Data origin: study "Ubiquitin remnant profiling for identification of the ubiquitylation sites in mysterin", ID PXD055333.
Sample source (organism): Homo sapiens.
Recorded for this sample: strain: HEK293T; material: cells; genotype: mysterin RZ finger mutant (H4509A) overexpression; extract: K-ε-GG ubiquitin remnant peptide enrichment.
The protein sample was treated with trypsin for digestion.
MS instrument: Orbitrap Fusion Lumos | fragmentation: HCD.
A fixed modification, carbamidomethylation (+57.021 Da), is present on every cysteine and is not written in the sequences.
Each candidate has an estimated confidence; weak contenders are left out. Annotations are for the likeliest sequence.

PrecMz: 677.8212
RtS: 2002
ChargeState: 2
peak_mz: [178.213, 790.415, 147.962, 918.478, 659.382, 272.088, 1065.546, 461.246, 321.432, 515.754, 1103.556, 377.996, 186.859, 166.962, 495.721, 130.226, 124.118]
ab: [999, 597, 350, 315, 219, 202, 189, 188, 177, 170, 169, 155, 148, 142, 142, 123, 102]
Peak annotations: b3-H2O at 272.088 | y4 at 461.246 | y6 at 790.415 | y7 at 918.478 | y8 at 1065.546
Possible peptides:
1. DSSFQSK(+114.04)QTGR (fairly high, 90%)
Molecular formula: C54H87N19O22
Calculated mass: 1353.6273 Da
Precursor error: +0.4 ppm
Share of listed intensity explained: 34%
Protein match: DNA polymerase delta catalytic subunit (POLD1, P28340)
Residues: 433-443
Organism: Homo sapiens
Observed mass: 1353.628 Da
Order not shown by the fragments: D1-S3, S6-K7, Q8-R11